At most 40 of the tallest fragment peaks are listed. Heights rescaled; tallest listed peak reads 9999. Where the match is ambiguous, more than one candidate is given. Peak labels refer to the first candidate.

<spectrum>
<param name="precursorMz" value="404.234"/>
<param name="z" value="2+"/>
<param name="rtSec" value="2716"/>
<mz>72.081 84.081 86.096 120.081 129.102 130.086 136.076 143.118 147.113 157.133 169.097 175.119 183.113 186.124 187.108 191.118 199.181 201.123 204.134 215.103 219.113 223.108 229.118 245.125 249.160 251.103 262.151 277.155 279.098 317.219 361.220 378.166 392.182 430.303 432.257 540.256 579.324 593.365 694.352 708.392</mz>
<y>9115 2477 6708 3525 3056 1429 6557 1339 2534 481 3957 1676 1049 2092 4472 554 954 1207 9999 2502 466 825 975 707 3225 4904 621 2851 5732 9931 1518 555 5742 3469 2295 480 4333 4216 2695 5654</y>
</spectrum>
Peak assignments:
- y(1), 147.11
- y(2), 204.13
- y(3), 317.22
- y(4), 430.30
- y(5), 593.37
- y(6), 708.39
- b(2), 215.10
- b(3), 378.17
- y(1)-H2O, 129.10
- y(1)-NH3, 130.09
- y(2)-H2O, 186.12
- a(2), 187.11
- YL-CO internal, 249.16
- DY-CO internal, 251.10
- YL internal, 277.16
- DY internal, 279.10
- DYL internal, 392.18
- immonium V, 72.08
- immonium K-NH3, 84.08
- immonium L/I, 86.10
- immonium Y, 136.08
Suggested sequence: VDYLLGK
ID confidence: firm
Formula: C38H62N8O11
Intensity explained: 77%
Bonds covered: 6 of 6
Residues the ladder does not order: none

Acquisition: The sample under study is from Lathyrus oleraceus. The digestion used trypsin. The data come from Orbitrap Eclipse.